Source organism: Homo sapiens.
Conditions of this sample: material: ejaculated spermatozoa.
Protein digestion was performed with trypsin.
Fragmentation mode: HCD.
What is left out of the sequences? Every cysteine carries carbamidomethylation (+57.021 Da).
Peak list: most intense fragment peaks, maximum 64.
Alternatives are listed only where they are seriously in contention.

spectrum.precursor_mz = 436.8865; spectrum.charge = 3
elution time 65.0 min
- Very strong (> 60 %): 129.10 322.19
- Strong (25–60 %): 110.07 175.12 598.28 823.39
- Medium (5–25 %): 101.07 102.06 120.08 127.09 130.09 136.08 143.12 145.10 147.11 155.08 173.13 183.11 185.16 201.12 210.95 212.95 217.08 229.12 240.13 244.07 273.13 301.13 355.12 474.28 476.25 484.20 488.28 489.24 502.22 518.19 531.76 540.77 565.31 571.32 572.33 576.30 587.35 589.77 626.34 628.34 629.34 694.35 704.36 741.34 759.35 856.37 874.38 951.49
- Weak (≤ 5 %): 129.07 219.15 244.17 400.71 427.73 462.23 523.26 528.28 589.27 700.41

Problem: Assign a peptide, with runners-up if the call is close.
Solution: IDEKEEKDFR
Confidence: 0.99

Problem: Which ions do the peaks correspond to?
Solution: 322.19 [y2], 598.28 [y9^2], 175.12 [y1], 823.39 [y6], 694.35 [y5], 120.08 [imm(F)], 476.25 [y7^2], 531.76 [y8-H2O^2], 540.77 [y8^2], 201.12 [a2], 102.06 [imm(E)], 589.77 [y9-NH3^2], 565.31 [y4], 229.12 [b2], 951.49 [y7], 502.22 [DEKE internal], 589.27 [y9-H2O^2]

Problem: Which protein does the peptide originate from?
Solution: Izumo sperm-egg fusion protein 3 (IZUMO3, Q5VZ72), residues 227 to 236.